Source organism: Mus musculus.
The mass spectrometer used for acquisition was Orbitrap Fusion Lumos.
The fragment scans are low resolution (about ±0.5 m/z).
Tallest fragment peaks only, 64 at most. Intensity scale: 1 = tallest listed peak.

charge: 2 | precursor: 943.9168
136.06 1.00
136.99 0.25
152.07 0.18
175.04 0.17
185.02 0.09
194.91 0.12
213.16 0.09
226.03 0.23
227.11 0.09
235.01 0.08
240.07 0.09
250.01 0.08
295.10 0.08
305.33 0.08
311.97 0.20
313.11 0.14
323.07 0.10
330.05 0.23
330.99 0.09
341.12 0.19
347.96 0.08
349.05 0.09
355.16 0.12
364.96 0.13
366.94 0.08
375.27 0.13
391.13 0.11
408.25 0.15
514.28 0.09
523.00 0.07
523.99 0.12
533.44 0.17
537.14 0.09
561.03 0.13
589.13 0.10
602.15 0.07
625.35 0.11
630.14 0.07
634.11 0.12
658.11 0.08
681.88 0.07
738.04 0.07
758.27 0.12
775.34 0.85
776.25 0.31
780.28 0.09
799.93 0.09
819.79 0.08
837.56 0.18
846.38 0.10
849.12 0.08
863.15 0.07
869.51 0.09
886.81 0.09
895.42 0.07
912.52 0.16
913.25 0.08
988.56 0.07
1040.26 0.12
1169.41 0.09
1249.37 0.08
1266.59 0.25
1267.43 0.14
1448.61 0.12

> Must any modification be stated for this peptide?
Yes, modified as follows: phosphorylation on S5.

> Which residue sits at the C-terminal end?
Arginine, written R.

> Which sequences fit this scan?
DPQLS[Phospho]PEQHPSSLSER (99%)

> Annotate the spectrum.
y(7) (775.34); y(7) 13C (776.25); y(11) (1266.59); b(3) (341.12); y(1) (175.04); y(8) (912.52); y(11) 13C (1267.43); y(7)-NH3 (758.27); y(13)-H3PO4 (1448.61); y(3) (391.13); b(3)-H2O (323.07); y(10) (1169.41); a(2) (185.02); b(2) (213.16); y(8)-NH3 (895.42)

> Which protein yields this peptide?
Cordon-bleu protein-like 1 (Cobll1, Q3UMF0), residues 989 to 1004.

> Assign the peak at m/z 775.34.
The m/z 775.34 peak is y(7), meaning the last 7 residues (PSSLSER), charge 1+.

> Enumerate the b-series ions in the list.
b2 and b3.